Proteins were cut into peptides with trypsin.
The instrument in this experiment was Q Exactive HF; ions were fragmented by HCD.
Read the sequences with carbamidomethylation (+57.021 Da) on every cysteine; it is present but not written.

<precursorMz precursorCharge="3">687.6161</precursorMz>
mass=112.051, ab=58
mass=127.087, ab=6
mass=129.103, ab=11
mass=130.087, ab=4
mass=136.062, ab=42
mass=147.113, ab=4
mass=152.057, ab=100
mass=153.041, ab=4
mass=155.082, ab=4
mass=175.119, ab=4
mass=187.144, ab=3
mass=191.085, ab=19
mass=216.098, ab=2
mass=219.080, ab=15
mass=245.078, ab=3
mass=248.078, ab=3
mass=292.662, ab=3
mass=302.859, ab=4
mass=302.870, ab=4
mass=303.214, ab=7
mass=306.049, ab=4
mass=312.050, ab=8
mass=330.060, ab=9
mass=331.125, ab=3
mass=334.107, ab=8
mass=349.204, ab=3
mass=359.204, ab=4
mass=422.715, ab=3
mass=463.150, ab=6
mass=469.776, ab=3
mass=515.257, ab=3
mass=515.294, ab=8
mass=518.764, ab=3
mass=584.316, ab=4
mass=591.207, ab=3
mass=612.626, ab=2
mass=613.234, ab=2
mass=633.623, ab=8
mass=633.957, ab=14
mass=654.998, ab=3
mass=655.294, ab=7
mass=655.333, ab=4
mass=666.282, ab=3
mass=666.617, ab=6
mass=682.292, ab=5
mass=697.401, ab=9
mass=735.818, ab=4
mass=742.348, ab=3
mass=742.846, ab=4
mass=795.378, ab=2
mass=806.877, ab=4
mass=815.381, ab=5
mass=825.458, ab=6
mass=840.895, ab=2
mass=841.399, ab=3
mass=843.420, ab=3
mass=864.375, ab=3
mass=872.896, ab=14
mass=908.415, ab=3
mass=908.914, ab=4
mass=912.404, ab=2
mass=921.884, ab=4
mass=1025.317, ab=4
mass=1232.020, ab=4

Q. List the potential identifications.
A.
1. M[Oxidation]ADEQGDM[Oxidation]DLQIS[Phospho]PDRK (confidence 99%)

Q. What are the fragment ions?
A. 147.11 is y1 | 303.21 is y2 | 515.29 is y4 | 682.29 is y5 | 795.38 is y6 | 518.76 is y8++ | 735.82 is y12++ | 864.38 is y14++ | 921.88 is y15++ | 219.08 is b2 | 334.11 is b3 | 463.15 is b4 | 591.21 is b5 | 1025.32 is b9 | 129.10 is y1-H2O | 130.09 is y1-NH3 | 584.32 is y5-H3PO4 | 292.66 is y5-H3PO4++ | 697.40 is y6-H3PO4 | 349.20 is y6-H3PO4++ | 825.46 is y7-H3PO4 | 469.78 is y8-H3PO4++ | 815.38 is y14-H3PO4++ | 872.90 is y15-H3PO4++ | 908.42 is y16-H3PO4++ | 155.08 is b2-CH4SO | 191.09 is a2 | 666.28 is prec-CH4SO+++ | 666.62 is prec-CH4SO+++ isotope | 908.91 is y16-H3PO4++ isotope

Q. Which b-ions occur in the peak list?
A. b2, b3, b4, b5 and b9.